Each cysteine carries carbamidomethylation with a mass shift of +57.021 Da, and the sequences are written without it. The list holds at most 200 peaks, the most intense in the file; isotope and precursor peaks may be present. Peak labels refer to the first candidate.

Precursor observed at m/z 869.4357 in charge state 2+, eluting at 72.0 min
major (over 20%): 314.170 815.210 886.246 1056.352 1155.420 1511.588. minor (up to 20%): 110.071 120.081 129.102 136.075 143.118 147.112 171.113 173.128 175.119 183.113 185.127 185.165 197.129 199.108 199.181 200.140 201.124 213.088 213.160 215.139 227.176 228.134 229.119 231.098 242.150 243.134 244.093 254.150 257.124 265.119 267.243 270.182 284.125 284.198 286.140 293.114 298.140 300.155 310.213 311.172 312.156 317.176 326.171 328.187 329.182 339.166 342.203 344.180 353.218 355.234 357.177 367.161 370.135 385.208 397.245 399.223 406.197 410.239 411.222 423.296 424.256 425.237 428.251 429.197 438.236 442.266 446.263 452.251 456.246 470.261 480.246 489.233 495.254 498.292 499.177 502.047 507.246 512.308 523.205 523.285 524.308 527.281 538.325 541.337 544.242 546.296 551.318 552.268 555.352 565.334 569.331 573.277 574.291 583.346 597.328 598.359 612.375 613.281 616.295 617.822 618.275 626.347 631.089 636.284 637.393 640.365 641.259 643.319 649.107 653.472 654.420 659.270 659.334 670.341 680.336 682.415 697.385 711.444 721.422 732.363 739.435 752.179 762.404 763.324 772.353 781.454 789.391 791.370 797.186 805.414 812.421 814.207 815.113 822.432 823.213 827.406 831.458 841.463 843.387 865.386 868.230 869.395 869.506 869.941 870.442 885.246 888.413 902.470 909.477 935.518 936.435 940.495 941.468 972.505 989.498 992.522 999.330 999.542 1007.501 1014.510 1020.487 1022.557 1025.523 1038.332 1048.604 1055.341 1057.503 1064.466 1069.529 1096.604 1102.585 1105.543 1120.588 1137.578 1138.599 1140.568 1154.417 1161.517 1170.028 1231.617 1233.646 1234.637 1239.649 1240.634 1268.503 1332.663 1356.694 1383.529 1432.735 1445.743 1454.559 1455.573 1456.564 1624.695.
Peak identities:
| m/z | ion |
|---|---|
| 147.11 | y1 |
| 446.26 | y4 |
| 805.41 | y7 |
| 989.50 | y9 |
| 495.25 | y9^2+ |
| 1102.59 | y10 |
| 1231.62 | y11 |
| 1332.66 | y12 |
| 1445.74 | y13 |
| 293.11 | b2 |
| 406.20 | b3 |
| 507.25 | b4 |
| 636.28 | b5 |
| 129.10 | y1-H2O |
| 200.14 | y2-H2O |
| 201.12 | y2-NH3 |
| 428.25 | y4-H2O |
| 541.34 | y5-H2O |
| 489.23 | b4-H2O |
| 618.28 | b5-H2O |
| 1161.52 | b10-H2O |
| 265.12 | a2 |
| 136.08 | Imm-Y |
Rank 1: YEITEIPSDMLDLAK
Match probability: 90%
Formula: C77H124N16O27S
Theoretical neutral mass: 1736.8543 Da
Error: +1.5 ppm
Matched intensity: 10%
Cleavages seen: 8 of 14
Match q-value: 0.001
Residues whose order the peaks leave open: Y1-E2, P7-S8, D9-L11, D12-A14

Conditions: Enzyme: trypsin. Instrument of acquisition: Orbitrap Exploris 480.